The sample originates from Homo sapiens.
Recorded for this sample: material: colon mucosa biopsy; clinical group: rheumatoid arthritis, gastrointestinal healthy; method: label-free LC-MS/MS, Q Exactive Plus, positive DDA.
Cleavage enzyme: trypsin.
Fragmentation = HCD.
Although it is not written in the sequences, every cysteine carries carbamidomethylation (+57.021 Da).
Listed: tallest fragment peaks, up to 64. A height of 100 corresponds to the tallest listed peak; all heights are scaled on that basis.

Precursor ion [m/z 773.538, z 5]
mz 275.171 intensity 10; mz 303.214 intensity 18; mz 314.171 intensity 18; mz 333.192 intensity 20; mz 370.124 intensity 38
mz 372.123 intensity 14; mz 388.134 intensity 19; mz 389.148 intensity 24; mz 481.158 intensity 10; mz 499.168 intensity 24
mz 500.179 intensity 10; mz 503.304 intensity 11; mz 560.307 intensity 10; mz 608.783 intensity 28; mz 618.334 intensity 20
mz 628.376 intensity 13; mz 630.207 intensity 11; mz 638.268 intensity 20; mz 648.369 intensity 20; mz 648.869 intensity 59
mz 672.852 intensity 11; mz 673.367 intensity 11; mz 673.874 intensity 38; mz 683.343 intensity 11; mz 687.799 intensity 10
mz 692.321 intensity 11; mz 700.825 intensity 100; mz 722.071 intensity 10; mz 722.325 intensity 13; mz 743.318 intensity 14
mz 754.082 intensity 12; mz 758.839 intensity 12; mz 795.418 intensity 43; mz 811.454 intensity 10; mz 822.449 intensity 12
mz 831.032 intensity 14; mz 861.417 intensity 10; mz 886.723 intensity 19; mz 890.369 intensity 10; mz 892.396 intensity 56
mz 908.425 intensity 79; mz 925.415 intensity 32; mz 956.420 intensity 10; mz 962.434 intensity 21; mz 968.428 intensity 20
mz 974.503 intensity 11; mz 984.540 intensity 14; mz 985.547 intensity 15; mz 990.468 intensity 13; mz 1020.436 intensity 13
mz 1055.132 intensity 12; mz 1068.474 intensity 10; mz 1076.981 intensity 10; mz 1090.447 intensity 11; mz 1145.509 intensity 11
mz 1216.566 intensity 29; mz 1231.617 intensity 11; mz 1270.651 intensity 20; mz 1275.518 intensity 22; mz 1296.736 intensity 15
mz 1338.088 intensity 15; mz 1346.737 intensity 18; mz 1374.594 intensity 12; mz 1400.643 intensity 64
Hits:
1. ALEEEEMEQVGQAEHLEEEHDPSPEEQDREWK isolated at M+1 - 0.85
2. none of these - 0.15
Elemental formula: C161H240N44O65S
Share of listed intensity explained: 43%
Protein: Golgi integral membrane protein 4 (GOLIM4, O00461)
Explained peaks:
mz,ion
700.825,y11(2+)
1400.643,y11
892.396,y22(3+)
370.124,EEE-18 internal
925.415,y23(3+)
1216.566,y9
608.783,y9(2+)
389.148,MEQ internal
618.334,y4
968.428,b17-17(2+)
333.192,y2
388.134,EEE internal
314.171,b3
1338.088,y22(2+)
1020.436,y16(2+)
990.468,y7
1145.509,y18(2+)
692.321,y11-17(2+)
1076.981,y17(2+)
861.417,y6
1068.474,y17-17(2+)